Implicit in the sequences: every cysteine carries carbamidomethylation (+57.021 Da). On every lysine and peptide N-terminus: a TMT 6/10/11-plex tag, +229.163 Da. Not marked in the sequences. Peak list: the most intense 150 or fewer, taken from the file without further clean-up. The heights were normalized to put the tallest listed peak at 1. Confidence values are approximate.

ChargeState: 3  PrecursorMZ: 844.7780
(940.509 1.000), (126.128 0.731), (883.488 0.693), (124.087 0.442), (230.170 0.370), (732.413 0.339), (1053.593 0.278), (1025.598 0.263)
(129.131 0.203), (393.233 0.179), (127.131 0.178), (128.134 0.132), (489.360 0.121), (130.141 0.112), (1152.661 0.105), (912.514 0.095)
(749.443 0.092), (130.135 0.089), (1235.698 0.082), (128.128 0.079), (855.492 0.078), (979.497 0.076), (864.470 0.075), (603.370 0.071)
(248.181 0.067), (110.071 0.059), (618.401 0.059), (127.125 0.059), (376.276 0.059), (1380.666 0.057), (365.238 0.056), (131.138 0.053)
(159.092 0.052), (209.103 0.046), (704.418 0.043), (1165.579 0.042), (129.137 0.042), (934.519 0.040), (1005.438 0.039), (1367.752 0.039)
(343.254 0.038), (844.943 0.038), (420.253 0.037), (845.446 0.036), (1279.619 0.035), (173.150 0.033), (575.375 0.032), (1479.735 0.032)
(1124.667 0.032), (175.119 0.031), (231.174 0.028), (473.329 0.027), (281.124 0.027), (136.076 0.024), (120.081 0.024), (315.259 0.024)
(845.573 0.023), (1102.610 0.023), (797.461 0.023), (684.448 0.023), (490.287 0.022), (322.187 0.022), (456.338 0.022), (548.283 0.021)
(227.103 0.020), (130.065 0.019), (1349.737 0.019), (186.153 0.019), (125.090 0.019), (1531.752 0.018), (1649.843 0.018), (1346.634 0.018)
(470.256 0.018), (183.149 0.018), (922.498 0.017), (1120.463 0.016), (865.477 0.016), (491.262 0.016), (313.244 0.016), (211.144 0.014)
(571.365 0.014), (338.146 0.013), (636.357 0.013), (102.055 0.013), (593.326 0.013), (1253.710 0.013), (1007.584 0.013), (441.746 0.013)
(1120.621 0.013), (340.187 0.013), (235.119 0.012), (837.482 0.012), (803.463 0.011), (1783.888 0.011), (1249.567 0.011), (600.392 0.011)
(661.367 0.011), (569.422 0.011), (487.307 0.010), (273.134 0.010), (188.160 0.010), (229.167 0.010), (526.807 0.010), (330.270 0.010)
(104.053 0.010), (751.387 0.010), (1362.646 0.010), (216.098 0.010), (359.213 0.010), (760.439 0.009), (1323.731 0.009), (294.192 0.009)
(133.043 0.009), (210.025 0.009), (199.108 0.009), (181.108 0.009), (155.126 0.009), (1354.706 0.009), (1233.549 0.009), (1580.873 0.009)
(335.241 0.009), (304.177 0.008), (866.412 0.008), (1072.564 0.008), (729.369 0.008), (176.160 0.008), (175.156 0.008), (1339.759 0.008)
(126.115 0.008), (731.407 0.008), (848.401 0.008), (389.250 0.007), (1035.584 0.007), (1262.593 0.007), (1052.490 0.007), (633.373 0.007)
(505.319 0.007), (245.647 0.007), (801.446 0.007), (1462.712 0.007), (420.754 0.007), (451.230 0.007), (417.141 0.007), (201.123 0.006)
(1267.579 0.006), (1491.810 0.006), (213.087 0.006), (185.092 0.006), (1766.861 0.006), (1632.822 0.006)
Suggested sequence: YPIEHGIITNWDDMEKI
Reliability: confident, 99%
Modified residues: only the fixed ones | Elemental formula: C110[13C]8H180N24[15N]2O33S | Theoretical neutral mass: 2531.3136 Da | Mass error: -0.6 ppm | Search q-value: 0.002 | Observed mass: 2531.312 Da | Order not fixed by the main ion series: H5-I8, K16-I17
Peak assignments: imm E = 102.06, imm M = 104.05, imm H = 110.07, tag reporter = 126.12, tag reporter = 126.13, tag reporter = 127.13, tag reporter = 127.13, tag reporter = 128.13, tag reporter = 128.13, tag reporter = 129.13, tag reporter = 129.14, tag reporter = 130.14, tag reporter = 130.14, tag reporter = 131.14, imm Y = 136.08, imm W = 159.09, intact tag = 230.17, intact tag 13C = 231.17, internal PIE = 340.19, a1 = 365.24, b1 = 393.23, internal WDD = 417.14, y2 = 489.36, b2 = 490.29, a3 = 575.38, y3-18 = 600.39, b3 = 603.37, y3 = 618.40, a4 = 704.42, b4 = 732.41, y4 = 749.44, y5 = 864.47, y5 13C = 865.48, y6 = 979.50, a8 = 1124.67, b8 = 1152.66, y7 = 1165.58, b9-18 = 1235.70, b9 = 1253.71, y8-17 = 1262.59, y8 = 1279.62, a10 = 1339.76, b10-18 = 1349.74, y9-18 = 1362.65, b10 = 1367.75, y9 = 1380.67, b13-17 = 1766.86, b13 = 1783.89

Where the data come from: The sample was sourced from Homo sapiens. Recorded for this sample: material: esophageal biopsy; multiplexed: Barrett's esophagus, paired adjacent normal and non-Barrett's control biopsies. Digested with trypsin. Mass spectrometer used: Q Exactive HF-X. Fragment m/z values are singly charged equivalents where a charge could be assigned, and as recorded otherwise.